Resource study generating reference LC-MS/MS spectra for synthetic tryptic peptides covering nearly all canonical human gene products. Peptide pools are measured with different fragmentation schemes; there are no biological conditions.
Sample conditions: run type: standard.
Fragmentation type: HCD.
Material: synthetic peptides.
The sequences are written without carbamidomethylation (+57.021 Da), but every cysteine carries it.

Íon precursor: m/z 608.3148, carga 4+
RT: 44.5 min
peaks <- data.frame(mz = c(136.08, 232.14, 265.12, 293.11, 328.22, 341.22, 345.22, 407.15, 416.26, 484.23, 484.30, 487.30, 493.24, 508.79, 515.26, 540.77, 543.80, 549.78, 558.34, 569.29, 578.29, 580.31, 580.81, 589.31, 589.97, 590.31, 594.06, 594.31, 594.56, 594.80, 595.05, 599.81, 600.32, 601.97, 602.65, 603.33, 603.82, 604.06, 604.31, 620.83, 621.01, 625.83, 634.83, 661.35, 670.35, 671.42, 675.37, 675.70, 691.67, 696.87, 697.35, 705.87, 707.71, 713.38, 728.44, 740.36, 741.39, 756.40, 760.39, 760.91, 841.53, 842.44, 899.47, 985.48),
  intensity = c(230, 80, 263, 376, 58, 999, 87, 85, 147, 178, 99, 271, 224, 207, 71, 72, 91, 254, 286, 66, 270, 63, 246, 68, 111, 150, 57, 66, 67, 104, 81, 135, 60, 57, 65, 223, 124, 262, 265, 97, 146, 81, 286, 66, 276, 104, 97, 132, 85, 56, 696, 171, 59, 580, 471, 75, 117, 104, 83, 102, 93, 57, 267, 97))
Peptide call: YENYTSSFFIRDIIKPDPPK 0.85
Modified residues: none; Elemental formula: C114H168N26O33; Mass error: +1.4 ppm; Cleavages seen: 5 of 19; Observed mass: 2429.230 Da
Peak labels:
y3 +PPK	341.22
y16³⁺	621.01
y17³⁺ +Y	675.37
y18³⁺ +N	713.38
y19³⁺ +E	756.40
b2 +YE	293.11
b3 +N	407.15
b17³⁺	697.35
a2	265.12
prec-H2O⁴⁺	603.82
prec-NH3⁴⁺	604.06
immonium Y	136.08
prec-NH3⁴⁺ 13C	604.31
y17³⁺ 13C	675.70